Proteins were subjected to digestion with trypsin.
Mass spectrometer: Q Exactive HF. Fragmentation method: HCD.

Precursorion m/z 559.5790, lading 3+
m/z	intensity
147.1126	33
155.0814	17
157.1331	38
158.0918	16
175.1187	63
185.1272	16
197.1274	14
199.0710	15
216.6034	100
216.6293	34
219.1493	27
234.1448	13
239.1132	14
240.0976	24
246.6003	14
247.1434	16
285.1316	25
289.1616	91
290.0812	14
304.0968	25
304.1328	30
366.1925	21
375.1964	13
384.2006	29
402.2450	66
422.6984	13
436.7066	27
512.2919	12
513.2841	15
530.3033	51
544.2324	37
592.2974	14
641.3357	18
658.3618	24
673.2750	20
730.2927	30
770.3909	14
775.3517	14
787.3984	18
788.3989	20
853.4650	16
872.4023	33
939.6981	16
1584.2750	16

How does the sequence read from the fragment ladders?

Converting the precursor at m/z 559.5790 (3+) to neutral mass gives 1675.715 Da.

Reading from the C-terminal end, the y series starts at water plus a proton (19.018):
y1 175.1187: +156.1009 = R
y? 289.1616: +114.0429 = possibly N, or G + G
y? 402.2450: +113.0834 = L/I
y? 530.3033: +128.0583 = Q
y? 658.3618: +128.0585 = Q
y? 787.3984: +129.0366 = E
Going from the last y ion to the whole peptide (MH+): 889.32 = a stretch of undetermined residues

b ladder, starting at 1.007 for a proton, read from the N-terminus:
b2 285.1316: +284.1243 = possibly F + H
b3 384.2006: +99.0690 = V
b4 544.2324: +160.0318 = C(+57.02)
b5 673.2750: +129.0426 = E
b6 730.2927: +57.0177 = G

Between the cleavages of b 730.2927 and y 787.3984, by the precursor mass: 160.04 = C(+57.02)

Putting the steps together: (284.1243 Da)VC[+57.0215]EGC[+57.0215]EQQL(114.0429 Da)R. This is not a full sequence. Any L could be I.

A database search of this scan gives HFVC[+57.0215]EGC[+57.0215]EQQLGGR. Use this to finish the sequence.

The gap of 284.1243 is HF, calculated 284.127.
The gap of 114.0429 is GG, calculated 114.043.
Peptide mass: 1675.720 Da (calculated).

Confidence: 99%
Peaks accounted for:
158.09 y1-NH3
175.12 y1
219.15 int. FV-CO
247.14 int. FV
285.13 b2
289.16 y3
290.08 int. C[+57.0215]E
366.19 b3-H2O
384.20 b3
402.25 y4
530.30 y5
544.23 b4
641.34 y6-NH3
658.36 y6
673.28 b5
730.29 b6
787.40 y7